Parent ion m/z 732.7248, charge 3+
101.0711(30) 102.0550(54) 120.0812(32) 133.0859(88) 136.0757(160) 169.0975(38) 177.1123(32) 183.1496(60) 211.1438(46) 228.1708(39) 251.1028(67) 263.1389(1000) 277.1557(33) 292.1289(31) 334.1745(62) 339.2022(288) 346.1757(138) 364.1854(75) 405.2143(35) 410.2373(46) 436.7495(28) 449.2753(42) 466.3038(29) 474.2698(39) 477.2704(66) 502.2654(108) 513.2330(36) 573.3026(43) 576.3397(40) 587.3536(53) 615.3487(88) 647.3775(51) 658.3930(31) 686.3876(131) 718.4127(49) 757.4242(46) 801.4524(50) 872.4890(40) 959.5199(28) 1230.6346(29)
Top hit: YSIIVAATASEAAPLQYLAPF, 0.90
Modified residues: none | Precursor mass error: +0.5 ppm | Intensity explained: 86% | Backbone bonds with an ion: 8 of 20 | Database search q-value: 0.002 | From protein: ATP synthase subunit alpha, mitochondrial (ATP1, P07251) | Stretches of unproven order: Y1-S2, T8-L18, P20-F21
Fragment ions: {"101.07": "imm Q", "102.06": "imm E", "120.08": "imm F", "136.08": "imm Y", "169.10": "internal AP", "183.15": "internal PL-CO", "211.14": "internal PL", "251.10": "b2+", "263.14": "y2+", "277.16": "internal YL", "292.13": "internal QY", "334.17": "y3+", "339.20": "internal PLQ", "346.18": "b3-H2O+", "364.19": "b3+", "405.21": "internal LQY", "410.24": "internal APLQ", "449.28": "a4+", "477.27": "b4+", "502.27": "internal PLQY", "576.34": "b5+", "615.35": "internal PLQYL", "647.38": "b6+", "686.39": "internal PLQYLA", "718.41": "b7+", "801.45": "b8-H2O+", "872.49": "b9-H2O+", "959.52": "b10-H2O+", "1230.63": "b13-H2O+"}

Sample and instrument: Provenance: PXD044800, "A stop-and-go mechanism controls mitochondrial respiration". The specimen is from Saccharomyces cerevisiae. Sample conditions: material: mitochondria. Enzymatic digestion was performed using trypsin. Spectra were acquired on Orbitrap Exploris 480.